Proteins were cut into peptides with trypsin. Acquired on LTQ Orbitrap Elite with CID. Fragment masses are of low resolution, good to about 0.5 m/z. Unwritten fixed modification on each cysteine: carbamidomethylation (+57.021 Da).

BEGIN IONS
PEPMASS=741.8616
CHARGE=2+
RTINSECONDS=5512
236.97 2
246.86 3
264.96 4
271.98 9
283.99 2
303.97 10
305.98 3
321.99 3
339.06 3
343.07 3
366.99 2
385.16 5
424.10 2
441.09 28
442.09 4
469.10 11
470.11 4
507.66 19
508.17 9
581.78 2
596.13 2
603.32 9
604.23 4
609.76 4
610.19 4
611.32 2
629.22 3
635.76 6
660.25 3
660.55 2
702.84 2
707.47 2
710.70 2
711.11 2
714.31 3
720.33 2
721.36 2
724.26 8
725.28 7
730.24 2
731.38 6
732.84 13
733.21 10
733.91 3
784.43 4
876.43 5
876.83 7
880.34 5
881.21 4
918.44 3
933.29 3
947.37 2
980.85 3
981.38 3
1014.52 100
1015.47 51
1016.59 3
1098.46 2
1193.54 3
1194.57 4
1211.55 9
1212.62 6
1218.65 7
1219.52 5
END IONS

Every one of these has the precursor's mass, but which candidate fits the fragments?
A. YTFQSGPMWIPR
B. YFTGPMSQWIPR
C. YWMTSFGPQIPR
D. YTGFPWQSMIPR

Which one? D, YTGFPWQSMIPR.

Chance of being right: 0.99
Matched peaks: 271.98: y2, 303.97: b3-18, 385.16: y3, 441.09: a4, 469.10: b4, 470.11: b4+i, 507.66: y8^2, 603.32: y5, 604.23: y5+i, 609.76: y10^2, 714.31: y6-17, 724.26: a6, 731.38: y6, 732.84: p-18^2, 880.34: b7, 1014.52: y8, 1015.47: y8+i, 1098.46: b9, 1193.54: b10-18, 1194.57: b10-17, 1211.55: b10, 1212.62: b10+i, 1218.65: y10, 1219.52: y10+i